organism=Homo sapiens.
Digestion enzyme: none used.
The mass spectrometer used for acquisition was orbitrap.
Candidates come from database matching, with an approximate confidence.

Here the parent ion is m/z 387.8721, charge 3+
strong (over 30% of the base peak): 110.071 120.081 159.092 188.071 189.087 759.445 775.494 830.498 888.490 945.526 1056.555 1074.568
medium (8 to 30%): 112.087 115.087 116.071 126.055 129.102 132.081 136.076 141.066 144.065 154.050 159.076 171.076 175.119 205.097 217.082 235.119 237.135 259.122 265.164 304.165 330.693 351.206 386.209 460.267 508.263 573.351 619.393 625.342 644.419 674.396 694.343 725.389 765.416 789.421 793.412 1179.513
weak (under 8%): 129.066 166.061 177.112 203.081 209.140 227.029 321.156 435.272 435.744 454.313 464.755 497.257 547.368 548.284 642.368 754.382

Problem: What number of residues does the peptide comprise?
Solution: Residue count: 9.

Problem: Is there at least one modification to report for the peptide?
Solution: Negative.

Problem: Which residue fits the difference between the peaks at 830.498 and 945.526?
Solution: It works out to 115.028, which fits aspartate (D) (residue mass 115.027).

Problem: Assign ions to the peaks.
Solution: 945.53: y7, 1074.57: y8, 159.09: imm. W, 830.50: y6, 1056.56: y8-H2O, 189.09: a2, 674.40: y5, 205.10: y1, 112.09: imm. R-NH3, 573.35: y4, 460.27: y3, 217.08: b2, 304.17: y2, 464.76: y7-NH3^2

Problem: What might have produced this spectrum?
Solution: SEDRTIRVW, 99%

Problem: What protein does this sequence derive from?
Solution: WD repeat and FYVE domain-containing protein 1 (WDFY1, Q8IWB7), residues 43 to 51.